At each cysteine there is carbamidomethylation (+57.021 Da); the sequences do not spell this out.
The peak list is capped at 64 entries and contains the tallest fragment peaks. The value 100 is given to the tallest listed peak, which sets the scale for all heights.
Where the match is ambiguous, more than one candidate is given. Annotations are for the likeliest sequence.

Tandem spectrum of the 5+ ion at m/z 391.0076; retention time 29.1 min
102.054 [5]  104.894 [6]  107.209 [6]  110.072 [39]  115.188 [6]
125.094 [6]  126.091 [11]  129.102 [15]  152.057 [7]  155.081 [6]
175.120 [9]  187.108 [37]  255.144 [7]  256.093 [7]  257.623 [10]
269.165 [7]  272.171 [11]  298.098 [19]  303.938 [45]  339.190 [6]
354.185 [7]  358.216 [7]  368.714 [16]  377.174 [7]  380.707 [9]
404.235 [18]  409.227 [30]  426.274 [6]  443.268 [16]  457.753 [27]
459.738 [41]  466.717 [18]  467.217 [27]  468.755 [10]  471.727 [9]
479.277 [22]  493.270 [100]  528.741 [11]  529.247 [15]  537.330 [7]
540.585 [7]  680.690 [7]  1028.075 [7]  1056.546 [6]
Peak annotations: 102.05 = imm E, 110.07 = imm H, 175.12 = y1, 255.14 = y2-17, 269.17 = y4^2, 272.17 = y2, 298.10 = b2, 354.19 = b6^2, 368.71 = y7^2, 404.24 = y8^2, 459.74 = b9^2, 468.76 = y9^2, 537.33 = y4
Call: HCPLKAPGGPEAGAAHKPR
ID confidence: very high
Alternatives: nothing close
Mods: only the fixed ones
Formula: C84H135N29O23S
Calculated mass: 1950.0006 Da
Matched intensity: 28%
Bonds covered: 9 of 18
Precursor neutral mass: 1950.002 Da
Residues the ladder does not order: H1-C2, P3-A6, P7-G9, G13-A15, H16-K17

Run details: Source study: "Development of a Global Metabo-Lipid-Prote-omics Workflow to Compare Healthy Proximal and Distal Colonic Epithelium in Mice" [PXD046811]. The biological source of the sample is Mus musculus. Recorded for this sample: genotype: wild type; health: healthy. Digestion: trypsin. Run on Q Exactive HF-X, fragmented with HCD.